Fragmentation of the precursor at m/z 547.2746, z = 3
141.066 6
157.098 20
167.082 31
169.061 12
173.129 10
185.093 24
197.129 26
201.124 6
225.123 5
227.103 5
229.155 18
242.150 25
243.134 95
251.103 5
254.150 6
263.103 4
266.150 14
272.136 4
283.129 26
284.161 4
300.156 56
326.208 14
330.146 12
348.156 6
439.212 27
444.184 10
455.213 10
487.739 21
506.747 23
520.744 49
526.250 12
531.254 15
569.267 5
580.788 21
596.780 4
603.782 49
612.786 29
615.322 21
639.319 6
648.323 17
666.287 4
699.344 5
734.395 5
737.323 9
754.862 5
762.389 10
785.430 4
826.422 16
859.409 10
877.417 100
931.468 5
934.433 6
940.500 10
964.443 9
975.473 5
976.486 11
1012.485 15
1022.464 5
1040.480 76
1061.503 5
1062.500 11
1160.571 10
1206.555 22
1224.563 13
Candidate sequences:
#1 KRSNEFDYPSVGQL, 99%
Modifications: none
Calculated monoisotopic mass: 1638.8002 Da
Precursor error: +1.1 ppm
Explained intensity: 65%
Backbone bonds with an ion: 7 of 13
Protein: Integrin beta-2 (Itgb2, P11835)
Residues whose order the peaks leave open: K1-E5, V11-Q13
Peak annotations:
877.417,b7
243.134,y2-NH3
1040.480,b8
300.156,y3-NH3
520.744,b8^2
603.782,b10-H2O^2
167.082,internal-PS-H2O
612.786,b10^2
439.212,b7^2
242.150,y2-H2O
185.093,internal-PS
1206.555,b10-H2O
615.322,b5
157.098,internal-VG
1012.485,a8
266.150,internal-PSV-H2O
1224.563,b10
330.146,internal-YPS-H2O
762.389,b6
859.409,b7-H2O
348.156,internal-YPS
1022.464,b8-H2O
569.267,b9^2
754.862,b13^2
734.395,a6
263.103,internal-FD
284.161,internal-PSV

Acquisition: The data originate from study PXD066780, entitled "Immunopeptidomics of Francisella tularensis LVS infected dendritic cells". Was there a digestion step? No, the peptides were measured without protease treatment. MS used: Q Exactive.